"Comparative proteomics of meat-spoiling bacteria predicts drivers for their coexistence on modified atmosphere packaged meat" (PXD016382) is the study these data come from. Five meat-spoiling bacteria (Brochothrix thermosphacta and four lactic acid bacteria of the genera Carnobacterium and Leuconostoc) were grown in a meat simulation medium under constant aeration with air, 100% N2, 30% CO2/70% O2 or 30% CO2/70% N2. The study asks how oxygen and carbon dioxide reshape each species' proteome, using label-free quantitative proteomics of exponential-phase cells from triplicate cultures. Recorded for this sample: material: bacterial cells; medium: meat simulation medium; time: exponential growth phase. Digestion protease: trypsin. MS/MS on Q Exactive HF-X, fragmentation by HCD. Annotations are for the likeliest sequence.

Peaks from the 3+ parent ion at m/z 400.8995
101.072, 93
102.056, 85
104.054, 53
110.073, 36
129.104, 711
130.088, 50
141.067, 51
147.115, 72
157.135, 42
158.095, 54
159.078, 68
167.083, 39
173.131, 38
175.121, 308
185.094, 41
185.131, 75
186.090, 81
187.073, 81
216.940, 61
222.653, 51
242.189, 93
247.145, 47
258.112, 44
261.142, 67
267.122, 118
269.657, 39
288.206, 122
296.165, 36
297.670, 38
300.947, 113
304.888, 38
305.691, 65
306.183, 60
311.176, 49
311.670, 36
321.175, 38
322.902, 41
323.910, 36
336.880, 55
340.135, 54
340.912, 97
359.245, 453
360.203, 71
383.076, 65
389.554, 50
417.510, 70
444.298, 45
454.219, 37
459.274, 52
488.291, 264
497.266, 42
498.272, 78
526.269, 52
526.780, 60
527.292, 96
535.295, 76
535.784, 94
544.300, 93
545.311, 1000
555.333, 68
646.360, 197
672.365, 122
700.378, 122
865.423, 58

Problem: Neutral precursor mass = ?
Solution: From (m/z − 1.00728) × 3 we get 1199.677 Da.

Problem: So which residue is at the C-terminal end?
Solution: Arginine, symbol R.

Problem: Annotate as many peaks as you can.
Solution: 175.121: y1 +R, 288.206: y2 +L, 359.245: y3 +A, 488.291: y4 +E, 545.311: y5 +G, 646.360: y6 +T, 544.300: y10^2, 242.189: b2 +LK, 555.333: b5 +ANQ, 158.095: y1-NH3, 535.295: y10-H2O^2, 269.657: b5-NH3^2, 141.067: TG-H2O internal, 157.135: AL-CO internal, 159.078: TG internal, 185.131: AL internal, 186.090: AN internal, 187.073: GE internal, 258.112: GEA internal, 101.072: imm Q, 102.056: imm E

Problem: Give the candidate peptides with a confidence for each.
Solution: LKANQTGEALR (firm)